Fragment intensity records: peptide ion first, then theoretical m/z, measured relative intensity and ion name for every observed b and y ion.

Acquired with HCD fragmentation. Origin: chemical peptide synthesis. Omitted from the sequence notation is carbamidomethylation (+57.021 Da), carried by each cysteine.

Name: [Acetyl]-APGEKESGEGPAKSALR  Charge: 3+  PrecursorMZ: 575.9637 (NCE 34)
175.119 200 y1
287.687 100 y5++
359.240 100 y3
371.732 350 y7++
400.243 999 y8++
446.272 650 y4
493.275 100 y10++
536.791 300 y11++
574.367 400 y5
601.312 400 y12++
645.404 300 y6
665.360 500 y13++
729.881 200 y14++
742.457 250 y7
758.392 800 y15++
799.478 250 y8
806.918 400 y16++
985.543 50 y10
1072.575 100 y11
1201.617 50 y12

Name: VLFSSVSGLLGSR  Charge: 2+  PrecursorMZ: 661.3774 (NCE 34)
175.119 60 y1
213.160 899 b2
262.151 40 y2
319.172 190 y3
360.228 120 b3
432.257 170 y4
447.260 40 b4
534.292 20 b5
545.341 70 y5
555.301 10 y11++
602.362 410 y6
689.394 999 y7
788.462 360 y8
875.495 509 y9
962.527 839 y10
1109.595 889 y11
1222.679 50 y12

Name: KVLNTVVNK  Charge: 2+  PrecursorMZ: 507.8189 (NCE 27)
147.113 258 y1
228.171 241 b2
261.156 500 y2
328.211 34 b6++
341.255 103 b3
360.224 241 y3
455.298 34 b4
459.293 86 y4
556.345 52 b5
560.340 121 y5
655.414 172 b6
674.383 276 y6
754.482 276 b7
787.467 999 y7
868.525 121 b8
886.536 568 y8

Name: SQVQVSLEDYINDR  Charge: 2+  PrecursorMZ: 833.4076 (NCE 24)
175.119 50 y1
216.098 709 b2
290.146 30 y2
315.166 360 b3
404.189 150 y3
443.225 280 b4
517.273 80 y4
542.293 320 b5
612.299 30 y10++
629.325 60 b6
676.328 60 y11++
680.336 130 y5
725.862 110 y12++
742.409 30 b7
795.363 180 y6
871.452 30 b8
924.406 310 y7
986.479 10 b9
1037.490 210 y8
1124.522 999 y9
1149.542 20 b10
1223.590 430 y10
1262.626 10 b11
1351.649 280 y11
1450.717 150 y12

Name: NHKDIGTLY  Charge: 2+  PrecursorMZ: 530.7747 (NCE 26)
182.081 645 y1
252.109 375 b2
295.165 541 y2
380.204 42 b3
383.696 229 b7++
396.213 21 y3
440.238 999 b8++
453.234 21 y4
473.753 229 y8++
495.231 104 b4
608.315 208 b5
665.337 125 b6
766.384 583 b7
809.440 312 y7
879.468 291 b8

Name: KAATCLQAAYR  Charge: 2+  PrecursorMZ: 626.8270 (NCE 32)
175.119 130 y1
200.139 130 b2
271.176 90 b3
338.182 50 y2
372.224 230 b4
409.219 110 y3
441.219 20 y7++
480.257 170 y4
491.742 20 y8++
527.261 809 y9++
532.255 120 b5
562.779 60 y10++
608.315 829 y5
645.339 80 b6
721.399 539 y6
773.397 20 b7
844.435 20 b8
881.430 529 y7
915.472 40 b9
982.477 999 y8
1053.515 649 y9
1078.535 10 b10
1124.552 589 y10

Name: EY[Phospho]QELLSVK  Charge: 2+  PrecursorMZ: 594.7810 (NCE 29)
147.113 360 y1
246.181 210 y2
333.213 999 y3
373.080 70 b2
446.297 569 y4
559.381 360 y5
630.181 20 b4
688.424 290 y6
743.265 20 b5
816.483 180 y7
1059.512 20 y8

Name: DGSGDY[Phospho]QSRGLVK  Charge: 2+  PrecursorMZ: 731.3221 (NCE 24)
147.113 100 y1
246.181 60 y2
416.287 40 y4
432.136 20 b5
515.758 90 y8++
573.271 10 y9++
601.782 80 y10++
608.735 70 b11++
645.298 180 y11++
658.269 70 b12++
673.809 999 y12++
787.478 20 y7
1030.508 20 y8
1046.358 30 b9
1216.463 90 b11
1315.531 180 b12

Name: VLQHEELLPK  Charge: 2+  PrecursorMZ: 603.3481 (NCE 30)
147.113 140 y1
213.160 130 b2
244.166 999 y2
341.218 80 b3
357.250 60 y3
425.227 10 b7++
433.243 140 y7++
470.334 40 y4
478.277 40 b4
497.272 110 y8++
553.814 240 y9++
599.376 40 y5
607.320 60 b5
728.419 120 y6
736.362 160 b6
849.446 380 b7
865.478 290 y7
962.531 360 b8
993.536 140 y8
1106.620 10 y9

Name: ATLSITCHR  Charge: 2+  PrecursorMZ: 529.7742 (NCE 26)
173.092 200 b2
175.119 70 y1
286.176 30 b3
312.178 50 y2
343.674 50 y5++
373.208 140 b4
387.190 270 y6++
443.732 679 y7++
472.209 160 y3
494.256 220 y8++
573.256 769 y4
686.340 420 y5
773.372 999 y6
886.456 390 y7

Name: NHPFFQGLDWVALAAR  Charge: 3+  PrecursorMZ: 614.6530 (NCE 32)
175.119 100 y1
246.156 60 y2
252.109 180 b2
317.193 150 y3
349.162 10 b3
386.182 20 b6++
414.693 40 b7++
430.277 250 y4
471.235 10 b8++
496.230 80 b4
501.314 999 y5
528.749 30 b9++
600.383 400 y6
621.788 50 b10++
643.299 90 b5
771.357 90 b6
786.462 160 y7
828.379 180 b7
901.489 200 y8
941.463 60 b8
1056.490 260 b9
1071.595 30 y10
1242.569 50 b10

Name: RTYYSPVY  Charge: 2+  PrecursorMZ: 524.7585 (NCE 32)
182.081 490 y1
258.156 20 b2
281.150 20 y2
336.161 40 b5++
378.202 60 y3
384.687 30 b6++
421.219 80 b3
584.283 160 b4
671.315 999 b5
768.367 50 b6
867.436 410 b7

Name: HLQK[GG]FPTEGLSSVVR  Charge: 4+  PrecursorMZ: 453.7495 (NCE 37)
175.119 719 y1
251.150 579 b2
274.187 759 y2
311.177 80 b4++
373.256 609 y3
379.209 140 b3
460.288 849 y4
547.320 999 y5
621.347 160 b4
717.425 130 y7
768.415 210 b5
846.468 150 y8
947.516 120 y9